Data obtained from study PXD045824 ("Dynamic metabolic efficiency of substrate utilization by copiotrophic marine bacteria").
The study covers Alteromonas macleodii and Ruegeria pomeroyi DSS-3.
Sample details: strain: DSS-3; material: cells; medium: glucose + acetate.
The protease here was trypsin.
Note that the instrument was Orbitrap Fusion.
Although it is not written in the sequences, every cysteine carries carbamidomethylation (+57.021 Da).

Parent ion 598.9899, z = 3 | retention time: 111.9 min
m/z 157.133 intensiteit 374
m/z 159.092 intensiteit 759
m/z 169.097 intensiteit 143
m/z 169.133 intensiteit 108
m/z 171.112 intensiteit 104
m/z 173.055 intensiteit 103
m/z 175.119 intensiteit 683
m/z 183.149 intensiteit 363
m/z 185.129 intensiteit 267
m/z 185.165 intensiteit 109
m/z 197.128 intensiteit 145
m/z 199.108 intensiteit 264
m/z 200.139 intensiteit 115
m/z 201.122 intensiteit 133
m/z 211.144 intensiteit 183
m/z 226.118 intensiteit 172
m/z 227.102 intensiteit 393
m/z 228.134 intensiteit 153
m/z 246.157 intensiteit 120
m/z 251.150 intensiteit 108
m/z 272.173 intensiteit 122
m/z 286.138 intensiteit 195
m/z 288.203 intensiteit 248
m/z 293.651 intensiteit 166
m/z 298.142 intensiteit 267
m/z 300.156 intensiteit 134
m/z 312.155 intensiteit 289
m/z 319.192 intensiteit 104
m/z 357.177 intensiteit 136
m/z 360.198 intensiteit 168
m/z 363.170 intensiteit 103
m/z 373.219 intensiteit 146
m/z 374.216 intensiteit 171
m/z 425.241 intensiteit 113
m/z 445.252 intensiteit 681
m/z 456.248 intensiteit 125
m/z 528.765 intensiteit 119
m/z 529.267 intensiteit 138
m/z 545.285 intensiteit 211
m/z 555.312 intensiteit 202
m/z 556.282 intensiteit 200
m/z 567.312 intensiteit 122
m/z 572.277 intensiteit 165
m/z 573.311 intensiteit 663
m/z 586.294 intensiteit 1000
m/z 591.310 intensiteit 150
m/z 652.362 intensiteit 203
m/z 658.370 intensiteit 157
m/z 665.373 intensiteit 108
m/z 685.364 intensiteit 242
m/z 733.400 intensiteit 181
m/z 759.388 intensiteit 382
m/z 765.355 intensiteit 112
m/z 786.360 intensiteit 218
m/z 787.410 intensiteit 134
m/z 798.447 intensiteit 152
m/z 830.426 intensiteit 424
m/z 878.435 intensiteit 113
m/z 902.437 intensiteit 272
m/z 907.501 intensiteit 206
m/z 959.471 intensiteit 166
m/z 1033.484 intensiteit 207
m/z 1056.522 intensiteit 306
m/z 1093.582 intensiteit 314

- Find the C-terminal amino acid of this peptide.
  Arginine [R].

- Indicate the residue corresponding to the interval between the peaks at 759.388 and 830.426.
  The peaks are 71.038 apart, matching alanine (A) with residue mass 71.037.

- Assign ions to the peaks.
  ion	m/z
y1	175.119
y2	246.157
y3	374.216
y4	445.252
y5	573.311
y6	759.388
y7	830.426
y8	959.471
y9	1056.522
y9++	528.765
b6	555.312
y5-NH3	556.282
int GLD	286.138
int APE	298.142
immonium W	159.092
y9++ isotope	529.267

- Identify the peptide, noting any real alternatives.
  VGLDGLIAPEAWQAQAR [99%]
Further peaks fit a co-eluting peptide: ALDGAPVDLAALVPEGQR, charge 3, m/z 597.99; its peaks: b2 185.129, b3 300.156, b4 357.177, y3 360.198, y5 586.294, y6 685.364, y7 798.447